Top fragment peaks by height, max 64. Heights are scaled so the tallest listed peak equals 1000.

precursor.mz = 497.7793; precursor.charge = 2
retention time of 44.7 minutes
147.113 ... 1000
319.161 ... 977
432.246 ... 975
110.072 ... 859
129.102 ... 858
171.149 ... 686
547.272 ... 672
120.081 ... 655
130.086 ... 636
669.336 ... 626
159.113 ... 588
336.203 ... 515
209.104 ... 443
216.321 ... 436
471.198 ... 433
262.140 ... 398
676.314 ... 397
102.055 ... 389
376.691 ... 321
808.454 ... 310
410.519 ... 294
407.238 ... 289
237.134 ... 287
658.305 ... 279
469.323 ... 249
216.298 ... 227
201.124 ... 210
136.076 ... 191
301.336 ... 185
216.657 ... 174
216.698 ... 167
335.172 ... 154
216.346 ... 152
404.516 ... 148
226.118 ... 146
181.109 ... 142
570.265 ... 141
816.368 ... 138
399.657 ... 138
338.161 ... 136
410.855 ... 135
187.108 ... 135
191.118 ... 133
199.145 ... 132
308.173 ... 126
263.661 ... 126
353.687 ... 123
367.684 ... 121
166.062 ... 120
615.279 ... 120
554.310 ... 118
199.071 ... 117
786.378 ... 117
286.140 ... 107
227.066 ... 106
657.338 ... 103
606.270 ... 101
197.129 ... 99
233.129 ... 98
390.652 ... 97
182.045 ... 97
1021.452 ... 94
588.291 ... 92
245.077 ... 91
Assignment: SVMNRIFK
Chance of being right: 90%
Modified residues: none
Chemical formula: C44H75N13O11S
Calculated mass: 993.5430 Da
Mass error: +1.1 ppm
Share of listed intensity explained: 23%
Backbone bonds with an ion: 3 of 7
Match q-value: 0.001
Protein match: GTPase-activating protein and VPS9 domain-containing protein 1 (Gapvd1, Q6PAR5)
Position in protein: 1300-1307
Order taken from the database: S1-V2, M3-R5, I6-F7
Assigned peaks: imm(F) at 120.081, y1-H2O at 129.102, y1-NH3 at 130.086, y1 at 147.113, a2 at 159.113, b2 at 187.108, b5-NH3^2 at 286.140, b5 at 588.291, y6 at 808.454
Likely also present: VVHAFDM[+15.9949]EDLGDK, charge 3, m/z 497.90; its peaks: b2 at 199.145, y2 at 262.140, y3 at 319.161, b3 at 336.203, b4 at 407.238, y4 at 432.246, y5 at 547.272, b5 at 554.310, b6 at 669.336, y6 at 676.314, b7 at 816.368

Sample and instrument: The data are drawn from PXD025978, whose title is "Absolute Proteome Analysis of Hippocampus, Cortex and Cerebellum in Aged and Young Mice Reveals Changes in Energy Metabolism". Source organism: Mus musculus. The sample: strain: C57BL/10J; extract: SDS lysate, MED FASP LysC and trypsin digest. The digestion used trypsin. Mass spectrometer: Q Exactive HF. Fragmentation method: HCD.